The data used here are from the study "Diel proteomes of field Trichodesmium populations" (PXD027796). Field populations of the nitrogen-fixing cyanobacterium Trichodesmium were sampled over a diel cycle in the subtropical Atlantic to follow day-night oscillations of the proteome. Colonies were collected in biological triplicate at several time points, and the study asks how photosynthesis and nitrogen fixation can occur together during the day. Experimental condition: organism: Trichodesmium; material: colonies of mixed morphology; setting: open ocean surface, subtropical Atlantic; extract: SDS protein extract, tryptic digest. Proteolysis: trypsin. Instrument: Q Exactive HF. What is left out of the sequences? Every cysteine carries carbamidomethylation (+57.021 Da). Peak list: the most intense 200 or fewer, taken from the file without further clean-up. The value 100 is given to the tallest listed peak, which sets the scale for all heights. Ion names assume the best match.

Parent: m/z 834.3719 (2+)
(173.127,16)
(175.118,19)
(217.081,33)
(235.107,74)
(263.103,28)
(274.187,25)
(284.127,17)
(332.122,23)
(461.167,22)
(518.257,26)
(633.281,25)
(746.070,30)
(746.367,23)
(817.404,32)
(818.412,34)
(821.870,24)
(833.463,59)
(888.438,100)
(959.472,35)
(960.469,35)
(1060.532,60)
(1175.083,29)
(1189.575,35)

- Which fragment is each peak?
  175.118 is y1 +R; 274.187 is y2 +V; 518.257 is y4 +DE; 633.281 is y5 +D; 746.367 is y6 +I; 817.404 is y7 +A; 888.438 is y8 +A; 959.472 is y9 +A; 1060.532 is y10 +T; 1189.575 is y11 +E; 263.103 is b2 +DF; 332.122 is b3-H2O; 461.167 is b4-H2O; 235.107 is a2; 217.081 is internal SE; 960.469 is y9 isotope

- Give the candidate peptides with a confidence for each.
  DFSEETAAAIDDEVR (prob. 0.99)

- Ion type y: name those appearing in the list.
  y1, y2, y4, y5, y6, y7, y8, y9, y10 and y11.

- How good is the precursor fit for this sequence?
  The calculated value is m/z 834.3734, and the resulting error is -1.8 ppm.

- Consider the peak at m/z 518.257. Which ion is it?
  Peak at m/z 518.257, assigned y4: the last 4 residues (DEVR), charge 1+.